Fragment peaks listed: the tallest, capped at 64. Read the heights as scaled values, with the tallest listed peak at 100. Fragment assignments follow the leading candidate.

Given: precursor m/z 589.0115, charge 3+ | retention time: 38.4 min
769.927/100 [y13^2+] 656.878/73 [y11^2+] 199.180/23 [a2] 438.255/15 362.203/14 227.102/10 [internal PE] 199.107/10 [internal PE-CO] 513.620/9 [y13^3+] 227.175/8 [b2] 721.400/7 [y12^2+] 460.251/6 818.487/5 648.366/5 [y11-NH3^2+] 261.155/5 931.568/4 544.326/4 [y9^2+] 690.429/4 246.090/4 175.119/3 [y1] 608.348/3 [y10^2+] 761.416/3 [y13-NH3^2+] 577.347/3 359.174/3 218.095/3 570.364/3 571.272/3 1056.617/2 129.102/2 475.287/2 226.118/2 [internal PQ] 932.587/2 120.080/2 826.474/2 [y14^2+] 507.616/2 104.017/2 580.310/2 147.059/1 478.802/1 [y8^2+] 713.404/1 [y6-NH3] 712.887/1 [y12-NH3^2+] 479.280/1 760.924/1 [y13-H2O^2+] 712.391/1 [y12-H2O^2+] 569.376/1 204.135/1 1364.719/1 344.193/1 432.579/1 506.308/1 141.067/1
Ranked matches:
1) IIPEPQMLINVVSRR (confidence 99%)
Calculated mass: 1764.0080 Da; Intensity explained: 74%; Backbone bonds with an ion: 8 of 14; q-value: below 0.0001; From protein: DNA-directed RNA polymerase, omega subunit (Amuc_1577, B2ULL0); Location: 12-26; Species: Akkermansia muciniphila

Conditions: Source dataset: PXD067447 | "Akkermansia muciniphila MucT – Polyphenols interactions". The sample under study is from Akkermansia muciniphila ATCC BAA-835. Sample conditions: strain: MucT (ATCC BAA-835); material: cells; medium: basal medium; treatment: vehicle control; time: 21 h. The enzyme used for digestion was trypsin. Setup: Orbitrap Exploris 480, HCD.